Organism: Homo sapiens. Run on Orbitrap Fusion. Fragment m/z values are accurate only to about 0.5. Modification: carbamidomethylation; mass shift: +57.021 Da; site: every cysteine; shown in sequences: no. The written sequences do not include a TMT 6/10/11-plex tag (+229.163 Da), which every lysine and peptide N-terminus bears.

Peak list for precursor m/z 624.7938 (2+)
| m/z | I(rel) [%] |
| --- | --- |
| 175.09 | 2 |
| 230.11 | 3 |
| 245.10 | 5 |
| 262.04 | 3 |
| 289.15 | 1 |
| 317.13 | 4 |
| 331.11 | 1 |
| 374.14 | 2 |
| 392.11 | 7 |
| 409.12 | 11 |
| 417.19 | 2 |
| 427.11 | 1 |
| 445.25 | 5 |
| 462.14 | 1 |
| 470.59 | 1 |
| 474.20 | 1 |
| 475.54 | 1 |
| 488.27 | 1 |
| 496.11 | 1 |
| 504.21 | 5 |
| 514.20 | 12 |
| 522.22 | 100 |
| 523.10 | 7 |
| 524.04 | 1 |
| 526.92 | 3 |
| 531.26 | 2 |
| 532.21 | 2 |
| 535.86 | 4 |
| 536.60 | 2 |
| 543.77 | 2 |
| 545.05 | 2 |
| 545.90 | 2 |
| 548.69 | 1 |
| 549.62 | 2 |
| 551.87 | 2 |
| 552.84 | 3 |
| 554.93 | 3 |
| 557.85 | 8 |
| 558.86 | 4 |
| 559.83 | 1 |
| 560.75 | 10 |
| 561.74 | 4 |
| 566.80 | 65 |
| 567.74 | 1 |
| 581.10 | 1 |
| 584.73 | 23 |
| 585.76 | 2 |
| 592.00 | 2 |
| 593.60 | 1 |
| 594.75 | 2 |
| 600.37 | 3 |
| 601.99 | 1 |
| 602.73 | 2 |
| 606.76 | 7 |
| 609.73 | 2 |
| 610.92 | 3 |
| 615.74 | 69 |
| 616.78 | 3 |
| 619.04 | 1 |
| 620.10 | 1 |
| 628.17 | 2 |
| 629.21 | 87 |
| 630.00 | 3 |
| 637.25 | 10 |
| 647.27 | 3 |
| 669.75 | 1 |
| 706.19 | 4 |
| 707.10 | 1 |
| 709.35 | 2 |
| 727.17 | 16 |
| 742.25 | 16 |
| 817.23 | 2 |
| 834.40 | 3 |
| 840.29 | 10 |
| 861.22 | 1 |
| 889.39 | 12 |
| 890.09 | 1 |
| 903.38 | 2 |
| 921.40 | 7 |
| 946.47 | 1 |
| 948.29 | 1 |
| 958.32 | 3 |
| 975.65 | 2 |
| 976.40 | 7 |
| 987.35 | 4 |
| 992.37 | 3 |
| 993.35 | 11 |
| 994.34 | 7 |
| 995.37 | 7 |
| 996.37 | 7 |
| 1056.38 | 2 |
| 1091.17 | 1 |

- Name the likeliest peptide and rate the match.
  SQS[+79.9663]DIFSR (confidence 99%)

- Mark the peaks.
  175.09,y1
262.04,y2
409.12,y3
522.22,y4
637.25,y5
317.13,b1
445.25,b2
727.17,b4
840.29,b5
987.35,b6
245.10,y2-NH3
392.11,y3-NH3
504.21,y4-H2O
706.19,y6-H3PO4
834.40,y7-H3PO4
514.20,b3-H3PO4
629.21,b4-H3PO4
742.25,b5-H3PO4
889.39,b6-H3PO4
976.40,b7-H3PO4
615.74,p-H2O++
523.10,y4 iso1
707.10,y6-H3PO4 iso1

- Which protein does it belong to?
  Dual specificity testis-specific protein kinase 2 (TESK2, Q96S53), residues 367 to 374.

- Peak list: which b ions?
  b1, b2, b4, b5 and b6.